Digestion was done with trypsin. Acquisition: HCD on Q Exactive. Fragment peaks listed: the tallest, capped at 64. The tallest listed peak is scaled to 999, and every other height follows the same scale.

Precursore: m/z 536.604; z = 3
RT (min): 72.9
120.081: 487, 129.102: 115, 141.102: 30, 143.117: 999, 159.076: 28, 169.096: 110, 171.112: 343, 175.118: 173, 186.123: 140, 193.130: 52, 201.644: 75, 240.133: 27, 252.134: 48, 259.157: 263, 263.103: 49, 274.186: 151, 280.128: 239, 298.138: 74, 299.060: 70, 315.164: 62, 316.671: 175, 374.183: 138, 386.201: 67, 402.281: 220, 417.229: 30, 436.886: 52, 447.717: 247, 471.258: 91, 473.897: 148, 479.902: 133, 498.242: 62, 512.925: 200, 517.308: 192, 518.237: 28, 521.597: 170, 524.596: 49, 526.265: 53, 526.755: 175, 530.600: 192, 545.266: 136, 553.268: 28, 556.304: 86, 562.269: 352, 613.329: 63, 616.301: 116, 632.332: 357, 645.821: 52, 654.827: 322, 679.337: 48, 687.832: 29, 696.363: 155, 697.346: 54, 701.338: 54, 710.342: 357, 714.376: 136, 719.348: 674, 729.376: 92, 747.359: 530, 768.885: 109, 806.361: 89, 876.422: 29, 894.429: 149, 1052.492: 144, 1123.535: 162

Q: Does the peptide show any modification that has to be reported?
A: Yes. On the peptide: carbamidomethylation on K4.

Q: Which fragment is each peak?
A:
  120.08 F immonium
  143.12 a2
  159.08 internal GT
  171.11 b2
  175.12 y1
  193.13 y3-NH3 2+
  201.64 y3 2+
  259.16 y4 2+
  263.10 internal FD
  274.19 y2
  315.16 internal EK[Carbamidomethyl]
  316.67 y5 2+
  374.18 y6 2+
  386.20 internal EK[Carbamidomethyl]A
  402.28 y3
  436.89 y11 3+
  447.72 y7 2+
  479.90 y12 3+
  498.24 y8 2+
  512.93 y13 3+
  517.31 y4
  518.24 y9-NH3 2+
  526.76 y9 2+
  530.60 parent-H2O 3+
  553.27 y10-H2O 2+
  556.30 b5
  562.27 y10 2+
  613.33 b6
  632.33 y5
  645.82 y11-H2O 2+
  654.83 y11 2+
  696.36 b7-H2O
  697.35 b7-NH3
  710.34 y12-H2O 2+
  714.38 b7
  719.35 y12 2+
  747.36 y6
  768.89 y13 2+
  876.42 y7-H2O
  894.43 y7
  1052.49 y9
  1123.54 y10

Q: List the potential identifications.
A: {"AVEK[Carbamidomethyl]AGTFDDDKVR": "90%"}